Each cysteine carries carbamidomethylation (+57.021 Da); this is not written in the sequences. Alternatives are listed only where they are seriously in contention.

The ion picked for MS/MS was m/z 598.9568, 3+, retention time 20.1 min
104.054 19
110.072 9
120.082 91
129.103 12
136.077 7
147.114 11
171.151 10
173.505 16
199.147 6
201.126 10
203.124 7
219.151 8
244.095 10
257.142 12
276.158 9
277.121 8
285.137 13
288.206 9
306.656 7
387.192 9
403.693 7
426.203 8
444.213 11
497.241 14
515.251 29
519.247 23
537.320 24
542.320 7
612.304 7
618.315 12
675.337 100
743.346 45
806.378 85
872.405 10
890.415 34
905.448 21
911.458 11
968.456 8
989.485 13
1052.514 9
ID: APSSTAPMFVMGVNEEK
Certainty: 98%
Next best: none
Modified residues: none | Calculated mass: 1793.8328 Da | Bonds covered: 11 of 16 | Observed mass: 1793.849 Da | Peptide ends: one end was not made by the enzyme | Order not shown by the fragments: A1-T5, N14-E15
Peak labels: 147.114 y1+ +K | 276.158 y2+ +E | 519.247 y4+ +NE | 618.315 y5+ +V | 675.337 y6+ +G | 806.378 y7+ +M | 403.693 y7++ | 905.448 y8+ +V | 1052.514 y9+ +F | 444.213 b5+ | 515.251 b6+ +A | 612.304 b7+ +P | 743.346 b8+ +M | 890.415 b9+ +F | 989.485 b10+ +V | 129.103 y1-H2O+ | 387.192 y3-H2O+ | 426.203 b5-H2O+ | 497.241 b6-H2O+ | 872.405 b9-H2O+ | 244.095 int(NE) | 104.054 M immonium | 120.082 F immonium

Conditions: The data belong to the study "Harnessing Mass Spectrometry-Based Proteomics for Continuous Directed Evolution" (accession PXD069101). Sample species: Saccharomyces cerevisiae. The sample: method: nano C18 LC, Orbitrap Fusion DDA, label-free. Protease used: trypsin. The technique used to fragment the peptides was HCD.